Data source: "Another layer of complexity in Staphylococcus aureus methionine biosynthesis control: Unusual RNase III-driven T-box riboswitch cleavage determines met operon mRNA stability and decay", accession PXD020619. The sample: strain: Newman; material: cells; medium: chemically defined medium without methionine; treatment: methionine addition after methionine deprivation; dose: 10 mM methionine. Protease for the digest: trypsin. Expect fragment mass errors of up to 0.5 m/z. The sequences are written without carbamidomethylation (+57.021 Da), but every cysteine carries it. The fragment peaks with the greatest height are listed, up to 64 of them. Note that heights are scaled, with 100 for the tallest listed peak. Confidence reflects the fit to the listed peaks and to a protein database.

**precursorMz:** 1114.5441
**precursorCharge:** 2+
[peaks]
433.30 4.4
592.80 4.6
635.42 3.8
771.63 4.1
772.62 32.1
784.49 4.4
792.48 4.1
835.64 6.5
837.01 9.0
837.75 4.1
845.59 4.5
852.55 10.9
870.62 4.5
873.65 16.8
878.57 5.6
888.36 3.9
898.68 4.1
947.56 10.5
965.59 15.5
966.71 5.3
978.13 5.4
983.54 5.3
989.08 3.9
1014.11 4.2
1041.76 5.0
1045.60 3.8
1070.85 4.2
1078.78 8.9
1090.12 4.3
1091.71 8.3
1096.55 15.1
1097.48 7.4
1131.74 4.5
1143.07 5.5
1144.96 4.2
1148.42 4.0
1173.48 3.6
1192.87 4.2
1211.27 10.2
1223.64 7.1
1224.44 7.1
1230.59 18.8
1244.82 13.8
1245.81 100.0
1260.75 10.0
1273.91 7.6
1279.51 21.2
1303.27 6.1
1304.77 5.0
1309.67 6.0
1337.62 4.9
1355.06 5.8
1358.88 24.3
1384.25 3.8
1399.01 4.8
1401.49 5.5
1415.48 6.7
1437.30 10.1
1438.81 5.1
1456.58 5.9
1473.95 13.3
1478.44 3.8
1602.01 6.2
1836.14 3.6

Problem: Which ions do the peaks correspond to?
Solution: {"1245.81": "y10", "772.62": "y6", "1358.88": "y11", "873.65": "y7", "965.59": "b8-H2O", "1473.95": "y12", "852.55": "b7-H2O", "1602.01": "y13", "983.54": "b8", "1438.81": "b12-H2O", "1131.74": "y9-NH3", "870.62": "b7", "433.30": "y3", "1836.14": "y15"}

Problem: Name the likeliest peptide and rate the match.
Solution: QTYSFQDLPQFTPEIFMK[+8.0142] (very strong)

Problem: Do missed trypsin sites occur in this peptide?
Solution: No site was missed.

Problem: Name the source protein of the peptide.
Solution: Peptide chain release factor 3 (prfC, A6QFN0), residues 378 to 395.

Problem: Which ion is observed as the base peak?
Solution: Ion: y10. m/z: 1245.81. Corresponds to the last 10 residues (PQFTPEIFMK), charge 1+.

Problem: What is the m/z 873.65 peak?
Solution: The ion at m/z 873.65 is y7, corresponding to the last 7 residues (TPEIFMK), charge 1+.